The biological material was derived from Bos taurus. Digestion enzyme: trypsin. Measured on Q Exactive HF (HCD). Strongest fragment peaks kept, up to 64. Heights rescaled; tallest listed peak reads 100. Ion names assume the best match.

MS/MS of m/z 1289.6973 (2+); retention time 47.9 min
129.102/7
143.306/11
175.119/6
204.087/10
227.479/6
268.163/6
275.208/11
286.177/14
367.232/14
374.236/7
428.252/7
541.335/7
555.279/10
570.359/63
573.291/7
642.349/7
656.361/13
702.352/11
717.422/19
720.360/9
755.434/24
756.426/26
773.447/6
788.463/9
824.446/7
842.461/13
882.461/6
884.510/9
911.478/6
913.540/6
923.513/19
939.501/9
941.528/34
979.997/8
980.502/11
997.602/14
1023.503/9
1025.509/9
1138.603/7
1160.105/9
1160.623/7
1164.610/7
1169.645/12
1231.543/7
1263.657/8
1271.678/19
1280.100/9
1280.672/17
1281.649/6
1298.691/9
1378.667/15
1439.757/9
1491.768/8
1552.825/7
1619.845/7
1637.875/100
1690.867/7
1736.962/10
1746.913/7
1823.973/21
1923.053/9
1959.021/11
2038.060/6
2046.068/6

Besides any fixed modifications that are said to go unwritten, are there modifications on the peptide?
Nope.

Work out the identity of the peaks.
1637.875 -> y15, 941.528 -> b9, 756.426 -> y7, 755.434 -> b7, 1823.973 -> y17, 923.513 -> b9-H2O, 997.602 -> y9, 286.177 -> int. VSV, 656.361 -> b6, 842.461 -> b8, 1169.645 -> y11, 980.502 -> b19-NH3^2, 1959.021 -> b19-H2O, 1736.962 -> y16, 1923.053 -> y18, 1160.105 -> b22^2, 884.510 -> y8, 1298.691 -> y12, 129.102 -> y1-H2O, 428.252 -> b4, 541.335 -> b5, 824.446 -> b8-H2O, 1619.845 -> y15-H2O, 1281.649 -> y12-NH3, 913.540 -> a9, 268.163 -> int. VSV-H2O, 2038.060 -> y19

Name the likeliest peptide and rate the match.
LKGEIDVSVPELEGDLKGPQVDIK
Estimated confidence: 99%
Other possibilities: none

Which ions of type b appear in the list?
b4, b5, b6, b7, b8, b9 and b22.

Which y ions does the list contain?
y7, y8, y9, y11, y12, y15, y16, y17, y18 and y19.

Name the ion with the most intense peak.
At m/z 1637.875 the ion is y15, which denotes the last 15 residues (PELEGDLKGPQVDIK), charge 1+.